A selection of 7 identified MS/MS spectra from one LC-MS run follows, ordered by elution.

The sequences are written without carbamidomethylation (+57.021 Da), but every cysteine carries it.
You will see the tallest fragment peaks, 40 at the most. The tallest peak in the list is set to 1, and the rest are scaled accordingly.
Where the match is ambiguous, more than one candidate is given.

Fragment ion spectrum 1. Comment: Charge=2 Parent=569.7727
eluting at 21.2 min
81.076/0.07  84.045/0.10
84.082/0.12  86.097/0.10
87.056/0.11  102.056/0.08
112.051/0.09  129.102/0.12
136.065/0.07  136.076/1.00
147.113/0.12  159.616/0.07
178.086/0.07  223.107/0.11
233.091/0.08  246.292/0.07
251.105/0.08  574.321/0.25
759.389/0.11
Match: YSENAGEAAVK, probability 0.90
Precursor mass error: +0.6 ppm
Bonds covered: 4 of 10
Protein: Uncharacterized protein (PANT1444_LOCUS11665, A0A7S0HK19)
Location: 101-111
Measured neutral mass: 1137.531 Da
Fragment assignments:
81.076/0.07 [n/a]  84.045/0.10 [E-H2O immonium]
84.082/0.12 [K-NH3 immonium]  86.097/0.10 [n/a]
87.056/0.11 [N immonium]  102.056/0.08 [E immonium]
112.051/0.09 [n/a]  129.102/0.12 [y1-H2O]
136.065/0.07 [n/a]  136.076/1.00 [Y immonium]
147.113/0.12 [y1]  159.616/0.07 [n/a]
178.086/0.07 [n/a]  223.107/0.11 [a2]
233.091/0.08 [b2-H2O]  246.292/0.07 [n/a]
251.105/0.08 [b2]  574.321/0.25 [y6]
759.389/0.11 [y8]

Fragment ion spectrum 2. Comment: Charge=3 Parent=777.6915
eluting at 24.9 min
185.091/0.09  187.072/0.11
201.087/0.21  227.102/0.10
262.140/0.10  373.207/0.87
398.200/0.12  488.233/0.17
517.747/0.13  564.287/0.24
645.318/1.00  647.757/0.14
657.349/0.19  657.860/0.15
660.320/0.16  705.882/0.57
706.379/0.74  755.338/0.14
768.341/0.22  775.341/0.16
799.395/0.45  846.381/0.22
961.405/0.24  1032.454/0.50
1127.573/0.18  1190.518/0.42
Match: KAAASSEPGPSSASAADAADDTPEK, probability 0.90
Precursor mass error: +0.7 ppm
Bonds covered: 8 of 24
Protein: Calnexin (PANT1444_LOCUS12933, A0A7S0EX73)
Location: 497-521
Measured neutral mass: 2330.053 Da
Fragment assignments:
185.091/0.09 [internal PS]  187.072/0.11 [internal AD]
201.087/0.21 [n/a]  227.102/0.10 [internal EP]
262.140/0.10 [n/a]  373.207/0.87 [y3]
398.200/0.12 [n/a]  488.233/0.17 [n/a]
517.747/0.13 [n/a]  564.287/0.24 [n/a]
645.318/1.00 [b7]  647.757/0.14 [n/a]
657.349/0.19 [n/a]  657.860/0.15 [n/a]
660.320/0.16 [n/a]  705.882/0.57 [n/a]
706.379/0.74 [n/a]  755.338/0.14 [n/a]
768.341/0.22 [n/a]  775.341/0.16 [y7]
799.395/0.45 [b9]  846.381/0.22 [y8]
961.405/0.24 [y9]  1032.454/0.50 [y10]
1127.573/0.18 [n/a]  1190.518/0.42 [y12]

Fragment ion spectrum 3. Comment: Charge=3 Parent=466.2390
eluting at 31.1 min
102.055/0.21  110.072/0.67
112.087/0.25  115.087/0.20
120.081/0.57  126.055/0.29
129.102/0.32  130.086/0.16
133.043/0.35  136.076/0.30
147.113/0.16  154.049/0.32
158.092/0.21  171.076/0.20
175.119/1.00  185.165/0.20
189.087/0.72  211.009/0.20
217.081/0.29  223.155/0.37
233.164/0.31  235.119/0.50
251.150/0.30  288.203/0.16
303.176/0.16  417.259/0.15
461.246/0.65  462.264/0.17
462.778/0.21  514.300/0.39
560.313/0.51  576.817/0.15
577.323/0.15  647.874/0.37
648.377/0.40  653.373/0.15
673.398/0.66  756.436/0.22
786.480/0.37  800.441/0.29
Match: SECPHIIVGTAGR, probability 0.99
Precursor mass error: +1.6 ppm
Bonds covered: 7 of 12
Measured neutral mass: 1395.695 Da
Fragment assignments:
102.055/0.21 [E immonium]  110.072/0.67 [H immonium]
112.087/0.25 [R-NH3 immonium]  115.087/0.20 [n/a]
120.081/0.57 [n/a]  126.055/0.29 [n/a]
129.102/0.32 [n/a]  130.086/0.16 [n/a]
133.043/0.35 [C(cam) immonium]  136.076/0.30 [n/a]
147.113/0.16 [n/a]  154.049/0.32 [n/a]
158.092/0.21 [y1-NH3]  171.076/0.20 [n/a]
175.119/1.00 [y1]  185.165/0.20 [n/a]
189.087/0.72 [a2]  211.009/0.20 [n/a]
217.081/0.29 [b2]  223.155/0.37 [n/a]
233.164/0.31 [n/a]  235.119/0.50 [n/a]
251.150/0.30 [n/a]  288.203/0.16 [n/a]
303.176/0.16 [y3]  417.259/0.15 [n/a]
461.246/0.65 [y5]  462.264/0.17 [n/a]
462.778/0.21 [n/a]  514.300/0.39 [n/a]
560.313/0.51 [y6]  576.817/0.15 [n/a]
577.323/0.15 [n/a]  647.874/0.37 [n/a]
648.377/0.40 [n/a]  653.373/0.15 [n/a]
673.398/0.66 [y7]  756.436/0.22 [n/a]
786.480/0.37 [y8]  800.441/0.29 [n/a]

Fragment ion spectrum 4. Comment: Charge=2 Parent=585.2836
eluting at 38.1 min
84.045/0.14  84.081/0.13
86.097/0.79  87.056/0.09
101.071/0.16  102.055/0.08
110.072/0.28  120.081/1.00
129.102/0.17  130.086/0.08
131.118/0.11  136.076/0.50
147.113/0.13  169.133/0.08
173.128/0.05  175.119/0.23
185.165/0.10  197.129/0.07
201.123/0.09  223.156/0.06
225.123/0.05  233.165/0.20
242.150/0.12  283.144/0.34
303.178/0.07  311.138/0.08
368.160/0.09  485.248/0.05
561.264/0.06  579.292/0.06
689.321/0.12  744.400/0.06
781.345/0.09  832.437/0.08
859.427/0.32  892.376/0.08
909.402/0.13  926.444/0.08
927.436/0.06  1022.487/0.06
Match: FYGLQEEQR, probability 0.99
Precursor mass error: +1.2 ppm
Bonds covered: 7 of 8
Measured neutral mass: 1168.553 Da
Fragment assignments:
84.045/0.14 [E-H2O immonium]  84.081/0.13 [n/a]
86.097/0.79 [L/I immonium]  87.056/0.09 [n/a]
101.071/0.16 [Q immonium]  102.055/0.08 [E immonium]
110.072/0.28 [n/a]  120.081/1.00 [F immonium]
129.102/0.17 [n/a]  130.086/0.08 [n/a]
131.118/0.11 [n/a]  136.076/0.50 [Y immonium]
147.113/0.13 [n/a]  169.133/0.08 [n/a]
173.128/0.05 [n/a]  175.119/0.23 [y1]
185.165/0.10 [n/a]  197.129/0.07 [n/a]
201.123/0.09 [n/a]  223.156/0.06 [n/a]
225.123/0.05 [n/a]  233.165/0.20 [n/a]
242.150/0.12 [internal LQ]  283.144/0.34 [a2]
303.178/0.07 [y2]  311.138/0.08 [b2]
368.160/0.09 [b3]  485.248/0.05 [n/a]
561.264/0.06 [y4]  579.292/0.06 [n/a]
689.321/0.12 [y5]  744.400/0.06 [n/a]
781.345/0.09 [n/a]  832.437/0.08 [n/a]
859.427/0.32 [y7]  892.376/0.08 [n/a]
909.402/0.13 [n/a]  926.444/0.08 [n/a]
927.436/0.06 [n/a]  1022.487/0.06 [y8]

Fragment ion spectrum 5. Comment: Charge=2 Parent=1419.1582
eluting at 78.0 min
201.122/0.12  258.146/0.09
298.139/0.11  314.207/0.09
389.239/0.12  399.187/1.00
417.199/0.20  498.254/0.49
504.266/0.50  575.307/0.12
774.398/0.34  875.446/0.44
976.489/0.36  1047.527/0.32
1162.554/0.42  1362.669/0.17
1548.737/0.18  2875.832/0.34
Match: DTVTVLCNGAEEADSIDATTAQADLEK, probability 0.90
Precursor mass error: +3.5 ppm
Bonds covered: 11 of 26
Protein: ATP synthase CF1 epsilon subunit (atpE, G9FI97)
Location: 72-98
Measured neutral mass: 2836.302 Da
Fragment assignments:
201.122/0.12 [internal TV]  258.146/0.09 [y2-H2O]
298.139/0.11 [b3-H2O]  314.207/0.09 [internal TVL]
389.239/0.12 [y3]  399.187/1.00 [b4-H2O]
417.199/0.20 [b4]  498.254/0.49 [b5-H2O]
504.266/0.50 [y4]  575.307/0.12 [y5]
774.398/0.34 [y7]  875.446/0.44 [y8]
976.489/0.36 [y9]  1047.527/0.32 [y10]
1162.554/0.42 [y11]  1362.669/0.17 [y13]
1548.737/0.18 [y15]  2875.832/0.34 [n/a]

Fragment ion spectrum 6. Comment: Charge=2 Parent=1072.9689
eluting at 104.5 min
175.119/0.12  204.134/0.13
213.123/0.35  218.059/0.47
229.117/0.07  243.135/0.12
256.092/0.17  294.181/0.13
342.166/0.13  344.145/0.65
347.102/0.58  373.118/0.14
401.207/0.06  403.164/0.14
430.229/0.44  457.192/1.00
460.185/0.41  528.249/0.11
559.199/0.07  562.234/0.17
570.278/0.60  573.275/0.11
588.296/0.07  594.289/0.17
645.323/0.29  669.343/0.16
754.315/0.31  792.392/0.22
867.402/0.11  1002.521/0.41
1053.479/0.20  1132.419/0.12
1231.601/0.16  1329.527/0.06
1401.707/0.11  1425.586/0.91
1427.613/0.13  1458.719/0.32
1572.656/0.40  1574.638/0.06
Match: GCELIFPCDWLCGQDFK, probability 0.99
Precursor mass error: +3.1 ppm
Bonds covered: 10 of 16
Protein: Phosphoglycerate kinase (PANT1444_LOCUS7627, A0A7S0HHM6)
Location: 293-309
Measured neutral mass: 2143.923 Da
Fragment assignments:
175.119/0.12 [n/a]  204.134/0.13 [n/a]
213.123/0.35 [n/a]  218.059/0.47 [b2]
229.117/0.07 [n/a]  243.135/0.12 [n/a]
256.092/0.17 [n/a]  294.181/0.13 [y2]
342.166/0.13 [n/a]  344.145/0.65 [n/a]
347.102/0.58 [b3]  373.118/0.14 [internal PCD]
401.207/0.06 [n/a]  403.164/0.14 [internal CEL]
430.229/0.44 [n/a]  457.192/1.00 [n/a]
460.185/0.41 [b4]  528.249/0.11 [n/a]
559.199/0.07 [internal PCDW]  562.234/0.17 [n/a]
570.278/0.60 [n/a]  573.275/0.11 [b5]
588.296/0.07 [n/a]  594.289/0.17 [y5]
645.323/0.29 [n/a]  669.343/0.16 [n/a]
754.315/0.31 [y6]  792.392/0.22 [n/a]
867.402/0.11 [y7]  1002.521/0.41 [n/a]
1053.479/0.20 [y8]  1132.419/0.12 [n/a]
1231.601/0.16 [n/a]  1329.527/0.06 [n/a]
1401.707/0.11 [n/a]  1425.586/0.91 [y11]
1427.613/0.13 [n/a]  1458.719/0.32 [n/a]
1572.656/0.40 [y12]  1574.638/0.06 [n/a]

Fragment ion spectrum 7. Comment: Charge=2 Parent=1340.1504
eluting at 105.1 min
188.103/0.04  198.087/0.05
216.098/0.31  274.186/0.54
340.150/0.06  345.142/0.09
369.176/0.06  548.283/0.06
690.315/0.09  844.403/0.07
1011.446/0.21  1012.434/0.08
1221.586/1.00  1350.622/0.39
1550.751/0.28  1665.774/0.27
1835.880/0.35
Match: NTELDTGLGLDSIEPLGTYWDDVR, probability 0.90
Precursor mass error: +5.6 ppm
Bonds covered: 10 of 23
Measured neutral mass: 2678.286 Da
Fragment assignments:
188.103/0.04 [a2]  198.087/0.05 [b2-H2O]
216.098/0.31 [b2]  274.186/0.54 [y2]
340.150/0.06 [n/a]  345.142/0.09 [b3]
369.176/0.06 [n/a]  548.283/0.06 [n/a]
690.315/0.09 [y5]  844.403/0.07 [b8]
1011.446/0.21 [y8]  1012.434/0.08 [n/a]
1221.586/1.00 [y10]  1350.622/0.39 [y11]
1550.751/0.28 [y13]  1665.774/0.27 [y14]
1835.880/0.35 [y16]

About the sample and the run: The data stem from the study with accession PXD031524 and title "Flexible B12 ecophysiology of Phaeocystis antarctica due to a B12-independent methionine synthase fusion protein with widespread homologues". Sampled organism(s): Phaeocystis antarctica. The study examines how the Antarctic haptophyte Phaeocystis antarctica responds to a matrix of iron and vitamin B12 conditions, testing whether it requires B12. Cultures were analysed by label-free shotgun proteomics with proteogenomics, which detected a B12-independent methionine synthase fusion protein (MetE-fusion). The digestion used trypsin. Mass spectrometer used: Q Exactive.